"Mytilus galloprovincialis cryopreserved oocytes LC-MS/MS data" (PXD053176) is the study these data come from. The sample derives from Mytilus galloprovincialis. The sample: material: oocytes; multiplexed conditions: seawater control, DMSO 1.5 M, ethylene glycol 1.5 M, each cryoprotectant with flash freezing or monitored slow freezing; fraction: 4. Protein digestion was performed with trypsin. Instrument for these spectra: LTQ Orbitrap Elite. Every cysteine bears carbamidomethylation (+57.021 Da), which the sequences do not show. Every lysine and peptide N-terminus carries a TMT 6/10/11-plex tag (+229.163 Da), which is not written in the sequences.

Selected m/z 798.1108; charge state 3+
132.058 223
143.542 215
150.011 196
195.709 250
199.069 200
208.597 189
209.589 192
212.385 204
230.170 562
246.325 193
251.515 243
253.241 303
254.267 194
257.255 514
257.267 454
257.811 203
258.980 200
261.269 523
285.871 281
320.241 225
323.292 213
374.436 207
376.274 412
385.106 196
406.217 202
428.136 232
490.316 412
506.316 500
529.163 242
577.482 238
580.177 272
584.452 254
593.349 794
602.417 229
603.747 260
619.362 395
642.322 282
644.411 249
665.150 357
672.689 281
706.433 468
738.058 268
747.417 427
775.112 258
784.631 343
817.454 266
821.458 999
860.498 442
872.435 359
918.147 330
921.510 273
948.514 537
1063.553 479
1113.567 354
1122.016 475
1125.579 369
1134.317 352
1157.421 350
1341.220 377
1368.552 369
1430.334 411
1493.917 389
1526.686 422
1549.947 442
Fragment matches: 376.274 y1 +K | 490.316 y2 +N | 619.362 y3 +E | 747.417 y4 +Q | 860.498 y5 +L | 506.316 b2 +LY | 593.349 b3 +S | 706.433 b4 +L | 821.458 b5 +D | 1063.553 b7 +QN | 230.170 cleaved tag
Shortlist:
  LYSLDQNLQEVLQENK (prob. 0.99)
PTMs: only the fixed ones; Chemical formula: C100[13C]8H176N24[15N]2O34; Precursor error: +2.3 ppm; Explained intensity: 27%; Bond coverage: 10 of 15; Measured neutral mass: 2391.311 Da